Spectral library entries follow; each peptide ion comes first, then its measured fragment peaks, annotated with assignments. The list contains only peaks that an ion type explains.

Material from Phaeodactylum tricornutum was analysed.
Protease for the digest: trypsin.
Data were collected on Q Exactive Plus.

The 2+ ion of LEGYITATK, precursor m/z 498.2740
74.06 7 Imm-T
84.04 11 Imm-E-H2O
84.08 25 Imm-K-NH3
86.10 100 Imm-L/I
102.06 8 Imm-E
129.10 26 y1-H2O
130.09 5 y1-NH3
136.08 16 Imm-Y
147.11 8 y1
215.14 23 a2
243.13 7 b2
248.16 6 y2
319.20 4 y3
420.24 7 y4
533.33 3 y5
753.41 9 y7
882.45 3 y8
Probability: 99%

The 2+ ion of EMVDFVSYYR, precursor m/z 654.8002
102.06 26 a1
120.08 81 Imm-F
136.08 38 Imm-Y
175.12 81 y1
215.10 32 internal VD
233.10 100 a2
235.11 19 internal DF-CO
243.08 18 b2-H2O
261.09 58 b2
263.10 15 internal DF
321.16 22 y2-NH3
457.17 32 b4-H2O
501.25 17 y3
588.27 94 y4
687.35 65 y5
834.41 74 y6
949.44 100 y7
1048.51 56 y8
Probability: 99%